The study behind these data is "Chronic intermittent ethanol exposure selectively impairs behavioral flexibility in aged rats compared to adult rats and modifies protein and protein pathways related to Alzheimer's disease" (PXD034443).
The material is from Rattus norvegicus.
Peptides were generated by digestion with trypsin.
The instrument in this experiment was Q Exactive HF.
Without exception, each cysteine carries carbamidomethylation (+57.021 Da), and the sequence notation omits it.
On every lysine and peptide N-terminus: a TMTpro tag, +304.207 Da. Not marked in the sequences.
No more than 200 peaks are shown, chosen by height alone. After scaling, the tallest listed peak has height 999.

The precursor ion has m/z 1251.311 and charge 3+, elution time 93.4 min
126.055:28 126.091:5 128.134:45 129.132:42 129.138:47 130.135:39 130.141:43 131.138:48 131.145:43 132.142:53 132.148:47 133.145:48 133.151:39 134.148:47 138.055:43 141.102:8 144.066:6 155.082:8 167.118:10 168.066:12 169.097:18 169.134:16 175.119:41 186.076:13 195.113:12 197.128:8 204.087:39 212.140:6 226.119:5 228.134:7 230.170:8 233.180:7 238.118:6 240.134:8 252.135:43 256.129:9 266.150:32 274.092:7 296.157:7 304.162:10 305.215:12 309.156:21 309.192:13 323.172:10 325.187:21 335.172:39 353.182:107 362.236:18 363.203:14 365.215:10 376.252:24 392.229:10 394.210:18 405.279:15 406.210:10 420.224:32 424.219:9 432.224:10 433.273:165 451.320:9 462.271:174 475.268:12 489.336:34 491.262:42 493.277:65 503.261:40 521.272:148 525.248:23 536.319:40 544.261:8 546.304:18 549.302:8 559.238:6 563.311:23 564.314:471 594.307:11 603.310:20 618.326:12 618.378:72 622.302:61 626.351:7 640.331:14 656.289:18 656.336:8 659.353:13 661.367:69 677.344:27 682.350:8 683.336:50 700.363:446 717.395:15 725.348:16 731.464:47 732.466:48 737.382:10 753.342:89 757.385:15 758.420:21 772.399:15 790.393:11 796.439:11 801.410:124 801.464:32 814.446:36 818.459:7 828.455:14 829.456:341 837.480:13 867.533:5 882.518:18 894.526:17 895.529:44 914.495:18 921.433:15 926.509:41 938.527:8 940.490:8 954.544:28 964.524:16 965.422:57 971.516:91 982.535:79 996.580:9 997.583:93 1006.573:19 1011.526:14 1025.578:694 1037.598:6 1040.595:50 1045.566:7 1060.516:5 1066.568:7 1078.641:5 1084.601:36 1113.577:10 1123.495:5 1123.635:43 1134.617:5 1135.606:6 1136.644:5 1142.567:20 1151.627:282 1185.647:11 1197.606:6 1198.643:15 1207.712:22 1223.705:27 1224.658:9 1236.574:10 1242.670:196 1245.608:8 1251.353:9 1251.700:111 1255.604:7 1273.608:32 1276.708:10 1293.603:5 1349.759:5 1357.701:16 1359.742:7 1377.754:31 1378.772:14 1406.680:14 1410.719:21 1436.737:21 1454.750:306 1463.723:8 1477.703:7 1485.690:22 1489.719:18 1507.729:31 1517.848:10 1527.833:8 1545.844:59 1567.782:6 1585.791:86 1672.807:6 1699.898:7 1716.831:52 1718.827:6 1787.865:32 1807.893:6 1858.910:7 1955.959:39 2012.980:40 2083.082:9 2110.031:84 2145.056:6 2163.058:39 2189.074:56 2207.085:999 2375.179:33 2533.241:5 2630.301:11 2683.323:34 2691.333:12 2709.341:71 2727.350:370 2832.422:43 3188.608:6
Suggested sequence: GAMPPAPVPPGTPAPPGPAAMMPDGTLGLTPPTTER [99%]
Modified residues: only the fixed ones
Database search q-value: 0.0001
Peak labels: 175.119 -> y1, 304.162 -> y2, 603.310 -> y5, 700.363 -> y6, 801.410 -> y7, 914.495 -> y8, 971.516 -> y9, 1084.601 -> y10, 1185.647 -> y11, 1242.670 -> y12, 1357.701 -> y13, 1454.750 -> y14, 1585.791 -> y15, 1716.831 -> y16, 1787.865 -> y17, 1858.910 -> y18, 1955.959 -> y19, 2012.980 -> y20, 2110.031 -> y21, 2207.085 -> y22, 2375.179 -> y24, 2533.241 -> y26, 2630.301 -> y27, 2727.350 -> y28, 3188.608 -> y33, 362.236 -> b1, 433.273 -> b2, 564.314 -> b3, 661.367 -> b4, 758.420 -> b5, 829.456 -> b6, 926.509 -> b7, 1025.578 -> b8, 1276.708 -> b11, 1377.754 -> b12, 1545.844 -> b14, 682.350 -> y6-H2O, 683.336 -> y6-NH3, 1224.658 -> y12-H2O, 1436.737 -> y14-H2O, 1567.782 -> y15-H2O, 2189.074 -> y22-H2O, 2709.341 -> y28-H2O, 546.304 -> b3-H2O, 1359.742 -> b12-H2O, 1527.833 -> b14-H2O, 405.279 -> a2, 536.319 -> a3, 801.464 -> a6, 997.583 -> a8, 1349.759 -> a12, 1517.848 -> a14, 141.102 -> internal-PA-CO, 155.082 -> internal-PG, 167.118 -> internal-PP-CO, 169.097 -> internal-PA, 169.134 -> internal-PV-CO, 195.113 -> internal-PP, 197.128 -> internal-PV, 226.119 -> internal-GPA, 238.118 -> internal-PGT-H2O, 240.134 -> internal-PAA, 252.135 -> internal-PPG, 256.129 -> internal-PGT, 266.150 -> internal-PPA, 323.172 -> internal-APPG, 353.182 -> internal-PPGT, 363.203 -> internal-PPAP, 394.210 -> internal-PGPAA, 420.224 -> internal-PAPPG, 424.219 -> internal-PGTPA, 462.271 -> internal-PPAPV, 491.262 -> internal-PPGPAA, 521.272 -> internal-PPGTPA, 525.248 -> internal-PGPAAM, 549.302 -> internal-PVPPGT, 305.215 -> tag ion, 128.134 -> reporter ion, 129.132 -> reporter ion, 129.138 -> reporter ion, 130.135 -> reporter ion, 130.141 -> reporter ion, 131.138 -> reporter ion, 131.145 -> reporter ion, 132.142 -> reporter ion, 132.148 -> reporter ion, 133.145 -> reporter ion, 133.151 -> reporter ion, 134.148 -> reporter ion